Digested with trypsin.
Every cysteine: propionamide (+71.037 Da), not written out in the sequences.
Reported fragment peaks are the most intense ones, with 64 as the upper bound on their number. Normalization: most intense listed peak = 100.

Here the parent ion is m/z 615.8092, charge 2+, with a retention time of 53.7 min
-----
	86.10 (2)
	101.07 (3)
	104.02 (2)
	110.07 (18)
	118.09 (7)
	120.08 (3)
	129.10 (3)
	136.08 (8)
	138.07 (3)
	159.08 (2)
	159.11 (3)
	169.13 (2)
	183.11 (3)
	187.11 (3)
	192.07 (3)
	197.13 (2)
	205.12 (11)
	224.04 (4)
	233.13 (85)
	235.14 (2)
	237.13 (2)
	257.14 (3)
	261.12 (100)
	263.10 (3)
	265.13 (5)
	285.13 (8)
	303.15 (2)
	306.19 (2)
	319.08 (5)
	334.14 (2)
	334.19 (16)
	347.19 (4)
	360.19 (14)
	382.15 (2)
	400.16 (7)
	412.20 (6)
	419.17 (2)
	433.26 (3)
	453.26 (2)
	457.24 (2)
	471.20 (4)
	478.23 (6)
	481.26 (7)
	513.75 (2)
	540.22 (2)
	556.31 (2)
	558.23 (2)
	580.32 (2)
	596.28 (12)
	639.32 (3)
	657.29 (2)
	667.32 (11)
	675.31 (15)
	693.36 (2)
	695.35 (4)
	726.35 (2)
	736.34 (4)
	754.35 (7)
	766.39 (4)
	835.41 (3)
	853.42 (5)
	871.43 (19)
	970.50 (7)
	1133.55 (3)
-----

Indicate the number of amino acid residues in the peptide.
It contains 11 residues.

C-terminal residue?
V (valine).

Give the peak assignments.
y1 +V: 118.09
y2 +S: 205.12
y6: 675.31
y8 +PV: 871.43
y9 +V: 970.50
y10 +Y: 1133.55
b2 +PY: 261.12
b3 +V: 360.19
b4 +P: 457.24
b5 +V: 556.31
b6 +H: 693.36
b6(2+): 347.19
b8(2+) +FD: 478.23
b9(2+) +A: 513.75
y2-H2O: 187.11
y6-H2O: 657.29
y8-H2O: 853.42
a2: 233.13
AS internal: 159.08
VP-CO internal: 169.13
VP internal: 197.13
VH internal: 237.13
HF-CO internal: 257.14
FD internal: 263.10
HF internal: 285.13
FDA internal: 334.14
PVH internal: 334.19
HFD internal: 400.16
HFDA internal: 471.20
PVHF internal: 481.26
PVHFD internal: 596.28
PVHFDA internal: 667.32
Imm-H: 110.07
Imm-F: 120.08
Imm-Y: 136.08

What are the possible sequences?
{"PYVPVHFDASV": "99%"}

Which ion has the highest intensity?
The peak at m/z 261.12 is assigned to b2, which represents the first 2 residues (PY), charge 1+.